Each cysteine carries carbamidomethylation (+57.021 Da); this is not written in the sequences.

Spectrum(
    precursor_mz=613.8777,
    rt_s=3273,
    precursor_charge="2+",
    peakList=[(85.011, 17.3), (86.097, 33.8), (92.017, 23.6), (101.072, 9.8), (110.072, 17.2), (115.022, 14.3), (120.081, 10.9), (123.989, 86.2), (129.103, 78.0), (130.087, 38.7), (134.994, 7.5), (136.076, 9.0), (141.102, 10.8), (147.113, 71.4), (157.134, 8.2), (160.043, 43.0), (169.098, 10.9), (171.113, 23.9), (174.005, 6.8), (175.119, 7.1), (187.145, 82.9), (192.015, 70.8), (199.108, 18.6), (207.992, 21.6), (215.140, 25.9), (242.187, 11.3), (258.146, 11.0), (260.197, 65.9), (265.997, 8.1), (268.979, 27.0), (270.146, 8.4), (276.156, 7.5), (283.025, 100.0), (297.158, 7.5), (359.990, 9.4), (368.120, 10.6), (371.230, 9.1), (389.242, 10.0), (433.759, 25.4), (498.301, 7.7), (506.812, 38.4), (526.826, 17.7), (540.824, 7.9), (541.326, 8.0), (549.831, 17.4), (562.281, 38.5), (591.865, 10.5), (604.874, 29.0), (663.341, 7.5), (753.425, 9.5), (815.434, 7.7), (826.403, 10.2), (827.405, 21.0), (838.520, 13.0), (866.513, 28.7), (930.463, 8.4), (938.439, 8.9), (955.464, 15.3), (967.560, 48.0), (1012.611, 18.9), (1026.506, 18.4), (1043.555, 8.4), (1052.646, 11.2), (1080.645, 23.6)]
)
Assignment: TLPRKIEELK
Est. probability: 90%
Mods: none
Formula: C55H99N15O16
Mass error: +1.2 ppm
Residues the ladder does not order: T1-L2, P3-E7
Annotation: {"147.113": "y1", "260.197": "y2", "389.242": "y3", "1012.611": "y8", "506.812": "y8++", "215.140": "b2", "838.520": "b7", "967.560": "b8", "1080.645": "b9", "540.824": "b9++", "129.103": "y1-H2O", "130.087": "y1-NH3", "242.187": "y2-H2O", "371.230": "y3-H2O", "498.301": "y8-NH3++", "187.145": "a2", "1052.646": "a9", "604.874": "precursor-H2O++", "753.425": "internal-PRKIEE", "86.097": "immonium L/I", "541.326": "b9++ isotope"}

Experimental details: The biological material was derived from Mus musculus. The digesting enzyme was trypsin. Fragmentation: HCD; instrument: Q Exactive.